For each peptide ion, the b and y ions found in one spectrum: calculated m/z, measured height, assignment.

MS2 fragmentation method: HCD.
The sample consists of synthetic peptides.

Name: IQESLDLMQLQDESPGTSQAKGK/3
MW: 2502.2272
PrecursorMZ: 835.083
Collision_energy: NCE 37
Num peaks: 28
147.113 7 y1
204.134 25 y2
242.150 69 b2
332.229 16 y3
371.193 13 b3
403.266 16 y4
437.243 15 y9^2+
458.225 4 b4
480.759 5 y10^2+
531.325 6 y5
618.357 20 y6
686.336 8 b6
719.405 9 y7
723.365 4 y14^2+
776.426 14 y8
852.915 5 y16^2+
873.479 100 y9
909.457 7 y17^2+
930.460 6 b8
960.511 33 y10
1023.512 4 y19^2+
1058.519 3 b9
1089.553 19 y11
1204.580 34 y12
1332.639 17 y13
1445.723 17 y14
1573.782 6 y15
1704.822 4 y16

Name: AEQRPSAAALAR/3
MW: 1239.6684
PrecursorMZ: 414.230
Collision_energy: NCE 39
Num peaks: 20
175.119 100 y1
201.087 19 b2
246.156 29 y2
359.240 37 y3
370.688 6 b7^2+
378.722 6 y8^2+
406.206 3 b8^2+
430.277 46 y4
456.772 12 y9^2+
485.247 8 b4
501.314 31 y5
520.802 65 y10^2+
572.352 13 y6
585.323 30 y11^2+
659.383 19 y7
669.331 10 b6
740.369 12 b7
756.436 61 y8
811.406 9 b8
995.527 4 b10

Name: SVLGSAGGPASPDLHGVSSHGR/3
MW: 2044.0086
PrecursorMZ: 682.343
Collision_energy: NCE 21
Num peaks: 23
187.108 18 b2
300.192 12 b3
357.213 6 b4
444.245 6 b5
475.252 5 y9^2+
515.282 11 b6
572.304 6 b7
581.292 8 y11^2+
624.808 6 y12^2+
629.325 6 b8
673.839 4 b15^2+
699.353 2 y7
708.853 38 y14^2+
737.363 35 y15^2+
765.874 100 y16^2+
801.393 39 y17^2+
836.412 1 y8
844.909 23 y18^2+
873.419 65 y19^2+
884.447 2 b11
929.961 31 y20^2+
949.496 1 y9
1161.576 2 y11

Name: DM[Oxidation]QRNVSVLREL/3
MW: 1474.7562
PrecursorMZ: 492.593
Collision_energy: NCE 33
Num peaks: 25
132.102 11 y1
261.145 1 y2
263.070 12 b2
265.668 2 y4^2+
274.118 7 b4^2+
315.203 3 y5^2+
331.140 29 b5^2+
358.719 1 y6^2+
380.674 14 b6^2+
391.128 1 b3
417.246 23 y3
424.190 7 b7^2+
530.330 90 y4
543.325 13 y9^2+
547.229 7 b4
607.354 48 y10^2+
629.398 71 y5
661.272 44 b5
672.838 1 b11^2+
680.872 1 y11^2+
716.430 100 y6
760.341 7 b6
815.499 4 y7
847.373 6 b7
946.441 1 b8

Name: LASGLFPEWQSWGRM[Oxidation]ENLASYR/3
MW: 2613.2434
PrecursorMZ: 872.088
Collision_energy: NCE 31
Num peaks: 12
175.119 12 y1
185.128 19 b2
329.182 12 b4
442.266 8 b5
589.334 5 b6
743.349 4 y12^2+
808.404 4 b14^2+
900.418 13 y14^2+
1013.465 100 y16^2+
1087.000 31 y17^2+
1215.568 19 y20^2+
1251.087 8 y21^2+

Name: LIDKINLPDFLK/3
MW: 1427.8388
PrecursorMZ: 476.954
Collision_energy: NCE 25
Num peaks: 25
147.113 5 y1
227.175 12 b2
260.197 2 y2
310.176 13 y5^2+
342.202 1 b3
349.216 3 b6^2+
366.718 1 y6^2+
405.758 2 b7^2+
407.265 7 y3
470.297 3 b4
480.282 1 y8^2+
522.292 4 y4
544.329 7 y9^2+
583.381 2 b5
585.332 2 b10^2+
601.843 100 y10^2+
619.345 48 y5
658.385 50 y11^2+
697.424 18 b6
732.429 4 y6
810.508 4 b7
846.472 11 y7
959.556 9 y8
1022.588 1 b9
1169.656 1 b10

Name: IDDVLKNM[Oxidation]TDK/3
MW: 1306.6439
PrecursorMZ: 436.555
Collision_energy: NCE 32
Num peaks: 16
147.113 41 y1
229.118 33 b2
262.140 26 y2
344.145 15 b3
363.187 18 y3
376.684 21 y6^2+
433.226 49 y7^2+
443.214 11 b4
482.760 33 y8^2+
510.223 13 y4
540.274 43 y9^2+
597.787 100 y10^2+
624.266 84 y5
752.361 88 y6
865.445 67 y7
964.513 6 y8

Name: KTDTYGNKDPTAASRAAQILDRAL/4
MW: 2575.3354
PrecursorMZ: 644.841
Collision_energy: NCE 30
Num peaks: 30
132.102 9 y1
203.139 2 y2
230.150 2 b2
345.177 3 b3
359.240 6 y3
474.267 1 y4
512.241 21 b9^2+
518.630 19 y15^3+
587.351 3 y5
607.354 3 y11^2+
609.288 2 b5
611.291 2 b11^2+
642.873 11 y12^2+
656.692 2 y19^3+
666.309 2 b6
678.391 26 y13^2+
700.435 2 y6
711.047 4 y20^3+
728.915 22 y14^2+
744.729 5 y21^3+
777.442 100 y15^2+
780.352 4 b7
783.072 8 y22^3+
815.754 5 b23^3+
816.754 18 y23^3+
834.955 16 y16^2+
899.003 3 y17^2+
908.447 3 b8
984.535 3 y19^2+
1023.474 4 b9

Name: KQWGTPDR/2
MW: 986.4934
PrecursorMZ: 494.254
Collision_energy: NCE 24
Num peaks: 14
175.119 21 y1
257.161 14 b2
290.146 1 y2
366.177 1 y6^2+
387.199 17 y3
430.206 16 y7^2+
443.240 10 b3
488.246 5 y4
500.262 2 b4
545.268 33 y5
601.309 4 b5
731.347 100 y6
813.389 12 b7
859.406 58 y7

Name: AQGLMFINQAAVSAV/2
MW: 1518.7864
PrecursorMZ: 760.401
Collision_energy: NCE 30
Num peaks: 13
118.086 70 y1
189.123 100 y2
200.103 100 b2
257.124 73 b3
276.155 68 y3
370.208 46 b4
501.249 45 b5
648.317 57 b6
761.401 70 b7
875.444 44 b8
1003.503 79 b9
1074.540 74 b10
1145.577 99 b11